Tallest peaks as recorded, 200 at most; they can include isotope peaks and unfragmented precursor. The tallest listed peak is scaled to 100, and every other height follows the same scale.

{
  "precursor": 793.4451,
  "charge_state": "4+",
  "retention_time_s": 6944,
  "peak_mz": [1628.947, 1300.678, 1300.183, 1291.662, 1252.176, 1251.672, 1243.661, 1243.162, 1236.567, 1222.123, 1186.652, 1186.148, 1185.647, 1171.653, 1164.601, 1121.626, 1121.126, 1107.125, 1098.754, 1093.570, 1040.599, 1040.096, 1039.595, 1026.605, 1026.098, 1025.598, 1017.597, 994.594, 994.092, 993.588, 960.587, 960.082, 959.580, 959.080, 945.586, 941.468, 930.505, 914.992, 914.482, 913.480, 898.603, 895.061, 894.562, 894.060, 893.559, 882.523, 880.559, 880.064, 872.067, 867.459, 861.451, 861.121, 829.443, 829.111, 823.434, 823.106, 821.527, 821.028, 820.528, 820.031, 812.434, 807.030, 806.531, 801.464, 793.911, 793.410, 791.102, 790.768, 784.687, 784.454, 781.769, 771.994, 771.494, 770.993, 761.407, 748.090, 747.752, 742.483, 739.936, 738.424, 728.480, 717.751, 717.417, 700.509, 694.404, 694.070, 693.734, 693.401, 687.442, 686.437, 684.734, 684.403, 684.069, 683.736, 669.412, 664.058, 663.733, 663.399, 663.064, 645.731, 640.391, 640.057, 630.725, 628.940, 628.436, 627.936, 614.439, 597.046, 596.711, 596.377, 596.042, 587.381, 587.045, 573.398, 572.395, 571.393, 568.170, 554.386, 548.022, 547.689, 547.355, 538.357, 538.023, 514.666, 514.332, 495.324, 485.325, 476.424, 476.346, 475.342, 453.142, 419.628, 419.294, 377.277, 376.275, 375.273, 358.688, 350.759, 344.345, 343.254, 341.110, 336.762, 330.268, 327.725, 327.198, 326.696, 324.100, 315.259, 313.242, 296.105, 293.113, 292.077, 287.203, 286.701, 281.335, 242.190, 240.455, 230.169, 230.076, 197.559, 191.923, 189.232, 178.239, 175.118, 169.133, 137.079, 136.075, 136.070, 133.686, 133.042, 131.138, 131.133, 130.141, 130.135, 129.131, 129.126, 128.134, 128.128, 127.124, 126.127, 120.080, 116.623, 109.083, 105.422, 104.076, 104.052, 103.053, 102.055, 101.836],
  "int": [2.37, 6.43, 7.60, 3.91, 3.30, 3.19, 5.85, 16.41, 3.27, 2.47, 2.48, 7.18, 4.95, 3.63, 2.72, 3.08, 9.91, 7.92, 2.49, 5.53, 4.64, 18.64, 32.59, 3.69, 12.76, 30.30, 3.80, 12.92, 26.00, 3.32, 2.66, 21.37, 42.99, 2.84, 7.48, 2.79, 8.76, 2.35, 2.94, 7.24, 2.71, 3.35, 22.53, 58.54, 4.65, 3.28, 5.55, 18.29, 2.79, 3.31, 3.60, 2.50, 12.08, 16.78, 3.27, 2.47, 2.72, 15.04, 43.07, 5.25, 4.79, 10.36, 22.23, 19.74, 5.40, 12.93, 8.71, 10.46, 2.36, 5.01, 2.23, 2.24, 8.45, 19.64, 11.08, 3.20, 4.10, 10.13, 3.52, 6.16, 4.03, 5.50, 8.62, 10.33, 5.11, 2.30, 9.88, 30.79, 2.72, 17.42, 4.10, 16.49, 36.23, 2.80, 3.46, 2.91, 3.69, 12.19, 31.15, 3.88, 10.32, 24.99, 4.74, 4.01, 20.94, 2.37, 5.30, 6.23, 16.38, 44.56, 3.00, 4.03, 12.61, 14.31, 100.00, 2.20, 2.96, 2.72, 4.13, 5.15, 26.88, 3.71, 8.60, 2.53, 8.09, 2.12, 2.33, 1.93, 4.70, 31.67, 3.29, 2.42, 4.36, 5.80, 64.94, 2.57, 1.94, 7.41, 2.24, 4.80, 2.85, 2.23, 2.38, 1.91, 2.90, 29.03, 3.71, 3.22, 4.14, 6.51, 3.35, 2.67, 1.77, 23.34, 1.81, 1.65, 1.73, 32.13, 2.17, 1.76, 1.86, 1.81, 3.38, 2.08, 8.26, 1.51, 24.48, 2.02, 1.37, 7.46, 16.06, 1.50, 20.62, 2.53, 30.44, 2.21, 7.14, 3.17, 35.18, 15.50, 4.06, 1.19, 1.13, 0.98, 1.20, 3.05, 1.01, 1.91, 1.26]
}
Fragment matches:
376.275 y1
475.342 y2
572.395 y3
286.701 y3^2
686.437 y4
801.464 y5
930.505 y6
1093.570 y7
343.254 b1
700.509 b2
350.759 b2^2
898.603 b4
628.436 b5^2
419.294 b5^3
742.483 b7^2
495.324 b7^3
770.993 b8^2
514.332 b8^3
820.528 b9^2
547.355 b9^3
894.060 b10^2
596.377 b10^3
959.580 b11^2
640.057 b11^3
1039.595 b12^2
693.401 b12^3
1121.126 b13^2
747.752 b13^3
1185.647 b14^2
790.768 b14^3
1243.162 b15^2
829.111 b15^3
1300.183 b16^2
554.386 y3-18
669.412 y4-17
913.480 y6-17
1236.567 y8-17
1291.662 b16-17^2
315.259 a1
230.076 internal DN
292.077 internal MC[+57.0215]
293.113 internal YE
296.105 internal C[+57.0215]Y-28
324.100 internal C[+57.0215]Y
453.142 internal C[+57.0215]YE
568.170 internal C[+57.0215]YED
784.454 internal PTK[+229.1629]PM
102.055 imm E
104.052 imm M
120.080 imm F
133.042 imm C(cam)
136.075 imm Y
230.169 cleaved tag
126.127 tag reporter
127.124 tag reporter
128.128 tag reporter
128.134 tag reporter
129.126 tag reporter
129.131 tag reporter
130.135 tag reporter
130.141 tag reporter
131.133 tag reporter
131.138 tag reporter
137.079 imm Y 13C
287.203 y3^2 13C
377.277 y1 13C
419.628 b5^3 13C
476.346 y2 13C
514.666 b8^3 13C
547.689 b9^3 13C
548.022 b9^3 13C2
573.398 y3 13C
596.711 b10^3 13C
597.046 b10^3 13C2
628.940 b5^2 13C
640.391 b11^3 13C
687.442 y4 13C
693.734 b12^3 13C
694.070 b12^3 13C2
694.404 b12^3 13C3
748.090 b13^3 13C
771.494 b8^2 13C
771.994 b8^2 13C2
791.102 b14^3 13C
821.028 b9^2 13C
821.527 b9^2 13C2
829.443 b15^3 13C
894.562 b10^2 13C
895.061 b10^2 13C2
914.482 y6-17 13C
960.082 b11^2 13C
960.587 b11^2 13C2
1040.096 b12^2 13C
1040.599 b12^2 13C2
1121.626 b13^2 13C
1186.148 b14^2 13C
1186.652 b14^2 13C2
1243.661 b15^2 13C
1300.678 b16^2 13C
Assignment: [+229.1629]-IK[+229.1629]PTK[+229.1629]PMGVFMC[+57.0215]YEDNPVK[+229.1629] (near certain)
Formula: C133[13C]16H240N28[15N]4O36S3 | Monoisotopic mass: 3169.7513 Da | Precursor error: -0.0 ppm | Explained intensity: 70% | Bonds covered: 16 of 18 | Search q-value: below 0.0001 | From protein: medium-chain acyl-CoA ligase (ACSM1, A0ABI7Z394) | Residues: 420-438 | Taxon: Felis catus | Measured neutral mass: 3169.751 Da | Residues the ladder does not order: P3-T4, P6-M7

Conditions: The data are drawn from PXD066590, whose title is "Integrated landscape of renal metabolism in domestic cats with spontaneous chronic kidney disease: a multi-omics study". The sample material stems from Felis catus. Sample details: material: kidney cortex. Peptides were produced with trypsin as the protease. Acquired on Orbitrap Fusion Lumos.